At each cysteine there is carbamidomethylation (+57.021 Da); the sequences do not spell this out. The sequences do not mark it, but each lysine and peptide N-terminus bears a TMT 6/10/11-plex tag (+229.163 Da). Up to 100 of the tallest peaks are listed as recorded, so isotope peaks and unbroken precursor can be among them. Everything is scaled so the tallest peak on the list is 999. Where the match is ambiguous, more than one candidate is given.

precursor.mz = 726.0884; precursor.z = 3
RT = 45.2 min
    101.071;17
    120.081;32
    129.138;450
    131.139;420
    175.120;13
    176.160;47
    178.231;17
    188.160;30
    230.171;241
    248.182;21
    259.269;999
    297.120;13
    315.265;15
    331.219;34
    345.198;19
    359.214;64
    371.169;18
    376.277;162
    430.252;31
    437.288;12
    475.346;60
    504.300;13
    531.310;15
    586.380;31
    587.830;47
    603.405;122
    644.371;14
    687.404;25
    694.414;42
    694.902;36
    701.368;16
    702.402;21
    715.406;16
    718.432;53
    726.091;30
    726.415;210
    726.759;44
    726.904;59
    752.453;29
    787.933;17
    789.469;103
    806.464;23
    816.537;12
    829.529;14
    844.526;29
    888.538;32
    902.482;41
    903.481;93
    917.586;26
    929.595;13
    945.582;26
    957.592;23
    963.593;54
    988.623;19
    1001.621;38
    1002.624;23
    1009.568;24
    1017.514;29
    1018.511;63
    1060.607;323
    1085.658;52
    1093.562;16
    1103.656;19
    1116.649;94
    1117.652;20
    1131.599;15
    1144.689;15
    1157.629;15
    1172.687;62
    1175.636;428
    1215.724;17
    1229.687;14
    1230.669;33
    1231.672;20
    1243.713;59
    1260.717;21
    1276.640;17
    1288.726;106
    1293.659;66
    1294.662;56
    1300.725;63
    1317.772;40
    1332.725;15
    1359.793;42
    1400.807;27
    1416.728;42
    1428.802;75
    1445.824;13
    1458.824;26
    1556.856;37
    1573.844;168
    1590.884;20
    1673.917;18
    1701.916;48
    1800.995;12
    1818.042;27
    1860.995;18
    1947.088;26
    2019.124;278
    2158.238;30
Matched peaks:
ion	m/z
Imm-Q	101.071
reporter	129.138
reporter	131.139
tag ion	230.171
a1	331.219
b1	359.214
y1	376.277
b2	430.252
y2	475.346
y3-NH3	586.380
y3	603.405
y4	718.432
prec^3	726.091
y5	789.469
a4	816.537
b4	844.526
y6	888.538
a5	917.586
b5	945.582
y7	1001.621
y7 isotope	1002.624
b6	1060.607
y8	1116.649
y8 isotope	1117.652
b7-H2O	1157.629
b7	1175.636
a8	1260.717
b8	1288.726
y10	1332.725
b10	1458.824
b11	1573.844
a12	1673.917
b12	1701.916
b13	1800.995
y13	1818.042
Proposed sequence: EAGKTN(+0.98)DLVADQVK 99%
Formula: C86[13C]12H165N20[15N]3O31
Explained intensity: 49%
Backbone bonds with an ion: 12 of 13
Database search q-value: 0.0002
Source protein: Triosephosphate isomerase (tpiA, P27876)
Protein's organism: Bacillus subtilis
Order taken from the database: G3-K4

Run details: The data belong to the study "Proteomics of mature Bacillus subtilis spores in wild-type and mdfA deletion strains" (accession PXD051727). The sample derives from Bacillus subtilis PY79. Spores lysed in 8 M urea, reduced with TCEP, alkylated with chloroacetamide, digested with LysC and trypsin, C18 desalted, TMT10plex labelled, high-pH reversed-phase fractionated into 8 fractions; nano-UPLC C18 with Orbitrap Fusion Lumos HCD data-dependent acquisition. Sample details: strain: PY79; material: mature spores; extract: high pH reversed-phase peptide fraction; fraction: 3. Enzyme used for proteolysis: trypsin.